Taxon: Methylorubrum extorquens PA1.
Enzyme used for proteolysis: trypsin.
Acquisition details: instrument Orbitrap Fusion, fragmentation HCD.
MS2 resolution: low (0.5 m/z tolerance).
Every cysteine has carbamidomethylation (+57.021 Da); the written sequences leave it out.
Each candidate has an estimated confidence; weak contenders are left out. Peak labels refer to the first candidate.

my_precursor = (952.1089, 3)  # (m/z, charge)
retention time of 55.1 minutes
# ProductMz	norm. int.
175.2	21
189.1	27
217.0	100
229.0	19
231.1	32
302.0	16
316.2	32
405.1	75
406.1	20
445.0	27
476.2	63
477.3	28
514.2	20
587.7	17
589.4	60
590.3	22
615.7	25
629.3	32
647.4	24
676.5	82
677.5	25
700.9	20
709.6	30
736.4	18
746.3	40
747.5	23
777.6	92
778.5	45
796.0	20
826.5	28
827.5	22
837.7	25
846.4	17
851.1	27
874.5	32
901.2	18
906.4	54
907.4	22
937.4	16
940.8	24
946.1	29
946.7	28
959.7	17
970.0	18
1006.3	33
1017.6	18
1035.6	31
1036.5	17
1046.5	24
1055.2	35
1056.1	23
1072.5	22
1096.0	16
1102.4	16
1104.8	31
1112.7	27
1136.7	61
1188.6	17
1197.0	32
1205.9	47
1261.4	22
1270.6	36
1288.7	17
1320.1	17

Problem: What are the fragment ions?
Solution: y1+ = 175.2, y3+ = 405.1, y4+ = 476.2, y5+ = 589.4, y6+ = 676.5, y7+ = 777.6, y8+ = 906.4, y9+ = 1035.6, y10+ = 1136.7, y17++ = 970.0, y19++ = 1055.2, y20++ = 1104.8, y22++ = 1205.9, y24++ = 1320.1, b2+ = 217.0, b3+ = 316.2, b6+ = 647.4, b7+ = 746.3, b10+ = 1072.5, b12+ = 1288.7, b13++ = 709.6, y9-H2O+ = 1017.6, b5-H2O+ = 514.2, b6-H2O+ = 629.3, b16-H2O++ = 851.1, a2+ = 189.1, y3+ iso1 = 406.1, y5+ iso1 = 590.3, y6+ iso1 = 677.5, y7+ iso1 = 778.5, y8+ iso1 = 907.4, y9+ iso1 = 1036.5

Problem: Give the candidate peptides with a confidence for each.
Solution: SEVESDVVARDTEATETEETSLATER
Confidence: very strong, 99%
Close rivals: nothing close

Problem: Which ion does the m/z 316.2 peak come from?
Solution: It is b3+ at m/z 316.2: the first 3 residues (SEV), charge 1+.

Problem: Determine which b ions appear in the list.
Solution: b2, b3, b6, b7, b10, b12 and b13.

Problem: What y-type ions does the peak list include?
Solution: y1, y3, y4, y5, y6, y7, y8, y9, y10, y17, y19, y20, y22 and y24.

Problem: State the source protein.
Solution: Polyphosphate kinase (ppk, A0A1S1P539), residues 2 to 27.